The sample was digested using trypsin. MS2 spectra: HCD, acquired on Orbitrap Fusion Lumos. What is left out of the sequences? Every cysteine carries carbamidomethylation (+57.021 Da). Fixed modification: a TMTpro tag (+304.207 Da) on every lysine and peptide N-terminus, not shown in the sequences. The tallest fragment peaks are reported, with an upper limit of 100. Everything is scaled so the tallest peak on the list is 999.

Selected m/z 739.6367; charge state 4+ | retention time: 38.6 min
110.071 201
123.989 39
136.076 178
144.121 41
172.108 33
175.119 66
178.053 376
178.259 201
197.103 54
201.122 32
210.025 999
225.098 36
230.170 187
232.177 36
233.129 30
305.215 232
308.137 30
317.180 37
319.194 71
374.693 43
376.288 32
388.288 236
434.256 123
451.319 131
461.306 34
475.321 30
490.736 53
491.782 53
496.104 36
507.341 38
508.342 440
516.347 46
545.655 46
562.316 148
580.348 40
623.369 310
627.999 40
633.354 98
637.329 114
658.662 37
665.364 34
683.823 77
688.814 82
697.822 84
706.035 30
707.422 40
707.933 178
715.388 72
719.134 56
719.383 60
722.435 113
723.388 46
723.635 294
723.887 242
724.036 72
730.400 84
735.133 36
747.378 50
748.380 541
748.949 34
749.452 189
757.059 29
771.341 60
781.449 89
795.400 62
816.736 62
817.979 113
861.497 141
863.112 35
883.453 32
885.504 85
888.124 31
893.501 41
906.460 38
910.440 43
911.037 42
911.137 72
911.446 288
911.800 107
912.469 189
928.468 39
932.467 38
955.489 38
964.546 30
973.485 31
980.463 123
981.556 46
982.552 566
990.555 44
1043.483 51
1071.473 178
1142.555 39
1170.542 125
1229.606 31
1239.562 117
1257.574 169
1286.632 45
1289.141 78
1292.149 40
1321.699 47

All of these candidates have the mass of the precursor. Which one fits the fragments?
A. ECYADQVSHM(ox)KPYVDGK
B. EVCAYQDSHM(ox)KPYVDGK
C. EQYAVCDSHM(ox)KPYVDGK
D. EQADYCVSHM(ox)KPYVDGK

D, which is EQADYCVSHM(ox)KPYVDGK. Ion types: b and y; matched: 18 for A, 17 for B, 18 for C and 22 for D.

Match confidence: 99%
Fragment ions: 982.552 [y6+]; 748.380 [b4+]; 508.342 [y2+]; 623.369 [y3+]; 723.635 [precursor-CH4SO++++]; 911.446 [b5+]; 723.887 [precursor-CH4SO++++ isotope]; 305.215 [whole tag]; 110.071 [Imm-H]; 749.452 [y8-CH4SO++]; 707.933 [y7++]; 1071.473 [b6+]; 136.076 [Imm-Y]; 1257.574 [b8+]; 562.316 [b2+]; 861.497 [y10-CH4SO++]; 451.319 [y1+]; 1170.542 [b7+]; 434.256 [b1+]; 1239.562 [b8-H2O+]; 722.435 [y4+]; 633.354 [b3+]; 781.449 [y8++]; 885.504 [y5+]; 697.822 [b9++]; 688.814 [b9-H2O++]; 816.736 [b15+++]; 771.341 [b10++]; 197.103 [int(SH-CO)]; 491.782 [y6++]; 1043.483 [a6+]; 893.501 [y10++]; 580.348 [int(M(ox)K)]; 1142.555 [a7+]; 658.662 [b11+++]; 225.098 [int(SH)]; 735.133 [precursor-H2O++++]; 883.453 [a5+]; 964.546 [y6-H2O+]